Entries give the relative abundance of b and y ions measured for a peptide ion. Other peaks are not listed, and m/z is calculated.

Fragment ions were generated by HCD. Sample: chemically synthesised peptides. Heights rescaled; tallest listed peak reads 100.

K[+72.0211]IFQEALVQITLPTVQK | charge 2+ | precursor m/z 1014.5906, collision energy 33
m=147.113 h=21 (y_1+)
m=275.171 h=12 (y_2+)
m=314.207 h=28 (b_2+)
m=374.240 h=11 (y_3+)
m=461.276 h=10 (b_3+)
m=475.287 h=3 (y_4+)
m=501.287 h=3 (b_8++)
m=572.340 h=100 (y_5+)
m=589.334 h=3 (b_4+)
m=685.424 h=18 (y_6+)
m=718.377 h=6 (b_5+)
m=786.472 h=21 (y_7+)
m=789.414 h=9 (b_6+)
m=899.556 h=11 (y_8+)
m=902.498 h=9 (b_7+)
m=1027.615 h=25 (y_9+)
m=1126.683 h=18 (y_10+)
m=1239.767 h=12 (y_11+)
m=1310.804 h=14 (y_12+)
m=1439.847 h=10 (y_13+)
m=1714.974 h=8 (y_15+)
m=1828.058 h=7 (y_16+)

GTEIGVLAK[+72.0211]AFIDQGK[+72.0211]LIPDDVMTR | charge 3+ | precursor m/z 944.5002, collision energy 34
m=159.076 h=3 (b_2+)
m=175.119 h=10 (y_1+)
m=276.167 h=3 (y_2+)
m=288.119 h=8 (b_3+)
m=407.207 h=5 (y_3+)
m=417.195 h=5 (y_7++)
m=458.225 h=3 (b_5+)
m=506.276 h=23 (y_4+)
m=557.293 h=3 (b_6+)
m=621.302 h=23 (y_5+)
m=670.377 h=3 (b_7+)
m=736.329 h=8 (y_6+)
m=741.414 h=3 (b_8+)
m=833.382 h=100 (y_7+)
m=941.530 h=4 (b_9+)
m=946.466 h=25 (y_8+)
m=1012.567 h=3 (b_10+)
m=1059.550 h=22 (y_9+)
m=1259.666 h=3 (y_10+)
m=1316.688 h=7 (y_11+)
m=1444.746 h=3 (y_12+)
m=1559.773 h=5 (y_13+)

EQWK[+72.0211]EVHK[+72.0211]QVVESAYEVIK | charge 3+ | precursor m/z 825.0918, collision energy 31
m=147.113 h=49 (y_1+)
m=258.108 h=99 (b_2+)
m=260.197 h=50 (y_2+)
m=359.265 h=39 (y_3+)
m=405.224 h=3 (y_7++)
m=488.308 h=33 (y_4+)
m=605.299 h=13 (b_8++)
m=644.304 h=6 (b_4+)
m=651.371 h=39 (y_5+)
m=669.328 h=6 (b_9++)
m=718.862 h=6 (b_10++)
m=722.408 h=23 (y_6+)
m=732.901 h=8 (y_12++)
m=773.346 h=3 (b_5+)
m=801.430 h=40 (y_13++)
m=809.440 h=69 (y_7+)
m=850.965 h=26 (y_14++)
m=876.434 h=1 (b_13++)
m=911.952 h=2 (b_14++)
m=915.486 h=30 (y_15++)
m=938.483 h=94 (y_8+)
m=1009.474 h=7 (b_7+)
m=1015.544 h=51 (y_16++)
m=1037.551 h=100 (y_9+)
m=1107.539 h=2 (b_17++)
m=1108.583 h=60 (y_17++)
m=1136.620 h=40 (y_10+)
m=1209.590 h=6 (b_8+)
m=1264.678 h=21 (y_11+)
m=1337.648 h=4 (b_9+)
m=1436.717 h=1 (b_10+)
m=1464.794 h=19 (y_12+)
m=1535.785 h=1 (b_11+)
m=1601.853 h=3 (y_13+)
m=1700.922 h=1 (y_14+)
m=1822.897 h=1 (b_14+)
m=1829.964 h=1 (y_15+)

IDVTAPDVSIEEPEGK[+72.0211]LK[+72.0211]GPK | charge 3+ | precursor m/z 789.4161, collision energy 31
m=147.113 h=12 (y_1+)
m=229.118 h=32 (b_2+)
m=244.166 h=20 (y_2+)
m=251.155 h=2 (y_4++)
m=301.187 h=66 (y_3+)
m=328.187 h=7 (b_3+)
m=429.234 h=36 (b_4+)
m=436.266 h=12 (y_7++)
m=500.271 h=18 (b_5+)
m=549.314 h=57 (y_9++)
m=597.324 h=5 (b_6+)
m=614.387 h=15 (y_5+)
m=678.356 h=4 (y_11++)
m=712.351 h=15 (b_7+)
m=811.420 h=10 (b_8+)
m=814.503 h=4 (y_6+)
m=827.949 h=3 (y_14++)
m=871.525 h=24 (y_7+)
m=898.452 h=14 (b_9+)
m=933.988 h=7 (y_16++)
m=969.507 h=17 (y_17++)
m=1000.567 h=11 (y_8+)
m=1097.620 h=100 (y_9+)
m=1140.578 h=1 (b_11+)
m=1226.663 h=17 (y_10+)
m=1355.705 h=31 (y_11+)
m=1468.789 h=1 (y_12+)

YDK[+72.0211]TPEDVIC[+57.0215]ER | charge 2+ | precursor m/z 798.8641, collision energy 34
m=175.119 h=100 (y_1+)
m=461.195 h=15 (b_7++)
m=479.214 h=99 (b_3+)
m=580.261 h=24 (b_4+)

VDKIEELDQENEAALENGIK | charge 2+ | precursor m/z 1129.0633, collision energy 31
m=147.113 h=34 (y_1+)
m=215.103 h=14 (b_2+)
m=260.197 h=13 (y_2+)
m=317.218 h=53 (y_3+)
m=343.198 h=93 (b_3+)
m=431.261 h=100 (y_4+)
m=456.282 h=67 (b_4+)
m=560.304 h=46 (y_5+)
m=585.324 h=49 (b_5+)
m=673.388 h=68 (y_6+)
m=714.367 h=82 (b_6+)
m=744.425 h=56 (y_7+)
m=757.354 h=4 (b_13++)
m=772.384 h=24 (y_14++)
m=815.462 h=57 (y_8+)
m=827.451 h=32 (b_7+)
m=942.478 h=83 (b_8+)
m=944.505 h=24 (y_9+)
m=1022.016 h=26 (y_18++)
m=1058.548 h=28 (y_10+)
m=1070.536 h=58 (b_9+)
m=1187.590 h=19 (y_11+)
m=1199.579 h=20 (b_10+)
m=1315.649 h=31 (y_12+)
m=1430.676 h=66 (y_13+)
m=1513.702 h=8 (b_13+)
m=1543.760 h=21 (y_14+)
m=1672.802 h=29 (y_15+)
m=1801.845 h=48 (y_16+)
m=1914.929 h=5 (y_17+)

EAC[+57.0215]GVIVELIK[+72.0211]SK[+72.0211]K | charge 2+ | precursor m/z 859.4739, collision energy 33
m=147.113 h=10 (y_1+)
m=201.087 h=42 (b_2+)
m=347.229 h=22 (y_2+)
m=418.139 h=14 (b_4+)
m=434.261 h=58 (y_3+)
m=634.377 h=63 (y_4+)
m=729.360 h=2 (b_7+)
m=747.461 h=31 (y_5+)
m=860.545 h=24 (y_6+)
m=989.588 h=52 (y_7+)
m=1088.656 h=84 (y_8+)
m=1201.740 h=100 (y_9+)
m=1300.809 h=8 (y_10+)
m=1357.830 h=26 (y_11+)

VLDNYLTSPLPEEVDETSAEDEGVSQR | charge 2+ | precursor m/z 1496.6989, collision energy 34
m=175.119 h=19 (y_1+)
m=303.178 h=12 (y_2+)
m=390.210 h=48 (y_3+)
m=442.230 h=14 (b_4+)
m=546.299 h=66 (y_5+)
m=605.293 h=42 (b_5+)
m=675.342 h=100 (y_6+)
m=790.369 h=51 (y_7+)
m=919.412 h=13 (y_8+)
m=938.906 h=14 (y_17++)
m=990.449 h=16 (y_9+)
m=1077.481 h=24 (y_10+)
m=1178.528 h=36 (y_11+)
m=1307.571 h=42 (y_12+)
m=1422.598 h=30 (y_13+)
m=1876.804 h=74 (y_17+)

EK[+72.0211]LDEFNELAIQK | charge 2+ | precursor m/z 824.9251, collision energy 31
m=147.113 h=82 (y_1+)
m=275.171 h=48 (y_2+)
m=330.166 h=100 (b_2+)
m=388.255 h=30 (y_3+)
m=443.250 h=31 (b_3+)
m=459.293 h=80 (y_4+)
m=558.277 h=30 (b_4+)
m=572.377 h=24 (y_5+)
m=701.419 h=28 (y_6+)
m=815.462 h=60 (y_7+)
m=962.531 h=37 (y_8+)
m=1077.474 h=20 (b_8+)
m=1091.573 h=9 (y_9+)
m=1190.558 h=5 (b_9+)
m=1206.600 h=53 (y_10+)
m=1261.595 h=4 (b_10+)
m=1319.684 h=47 (y_11+)
m=1374.679 h=25 (b_11+)

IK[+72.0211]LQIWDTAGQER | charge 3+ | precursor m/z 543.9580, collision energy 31
m=175.119 h=36 (y_1+)
m=216.614 h=1 (y_3++)
m=245.124 h=3 (y_4++)
m=278.179 h=7 (b_4++)
m=280.643 h=1 (y_5++)
m=304.162 h=13 (y_2+)
m=314.207 h=69 (b_2+)
m=427.292 h=35 (b_3+)
m=427.760 h=8 (b_6++)
m=432.220 h=7 (y_3+)
m=485.274 h=2 (b_7++)
m=489.242 h=100 (y_4+)
m=535.798 h=12 (b_8++)
m=555.350 h=59 (b_4+)
m=560.279 h=60 (y_5+)
m=661.326 h=63 (y_6+)
m=668.434 h=43 (b_5+)
m=776.353 h=77 (y_7+)
m=854.513 h=4 (b_6+)
m=962.433 h=13 (y_8+)
m=969.540 h=2 (b_7+)
m=1070.588 h=1 (b_8+)
m=1075.517 h=3 (y_9+)

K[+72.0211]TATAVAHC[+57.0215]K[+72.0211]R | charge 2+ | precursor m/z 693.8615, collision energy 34
m=175.119 h=53 (y_1+)
m=302.171 h=100 (b_2+)
m=373.208 h=85 (b_3+)
m=375.235 h=34 (y_2+)
m=474.256 h=30 (b_4+)
m=545.293 h=25 (b_5+)
m=644.361 h=13 (b_6+)

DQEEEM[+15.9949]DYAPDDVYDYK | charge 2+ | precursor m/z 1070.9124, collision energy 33
m=147.113 h=11 (y_1+)
m=244.093 h=33 (b_2+)
m=310.176 h=41 (y_2+)
m=373.135 h=19 (b_3+)
m=425.203 h=19 (y_3+)
m=502.178 h=7 (b_4+)
m=588.266 h=35 (y_4+)
m=631.221 h=5 (b_5+)
m=687.335 h=13 (y_5+)
m=802.362 h=12 (y_6+)
m=917.389 h=4 (y_7+)
m=1014.441 h=100 (y_8+)
m=1085.479 h=39 (y_9+)
m=1248.542 h=13 (y_10+)
m=1363.569 h=10 (y_11+)
m=1510.604 h=5 (y_12+)

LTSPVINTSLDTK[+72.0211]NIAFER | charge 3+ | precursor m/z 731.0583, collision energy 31
m=175.119 h=95 (y_1+)
m=215.139 h=26 (b_2+)
m=226.119 h=6 (y_3++)
m=302.171 h=12 (b_3+)
m=304.162 h=25 (y_2+)
m=318.179 h=10 (y_5++)
m=375.201 h=8 (y_6++)
m=399.224 h=10 (b_4+)
m=451.230 h=45 (y_3+)
m=498.292 h=20 (b_5+)
m=522.267 h=100 (y_4+)
m=611.376 h=8 (b_6+)
m=635.351 h=33 (y_5+)
m=683.354 h=2 (y_11++)
m=725.419 h=2 (b_7+)
m=749.394 h=59 (y_6+)
m=790.899 h=2 (y_13++)
m=826.467 h=2 (b_8+)
m=835.454 h=2 (b_15++)
m=847.441 h=1 (y_14++)
m=944.507 h=1 (b_17++)
m=945.502 h=7 (y_16++)
m=949.510 h=15 (y_7+)
m=989.018 h=1 (y_17++)
m=1026.583 h=3 (b_10+)
m=1050.558 h=9 (y_8+)
m=1141.610 h=1 (b_11+)
m=1165.585 h=28 (y_9+)
m=1242.658 h=2 (b_12+)
m=1278.669 h=3 (y_10+)
m=1365.701 h=5 (y_11+)
m=1466.749 h=4 (y_12+)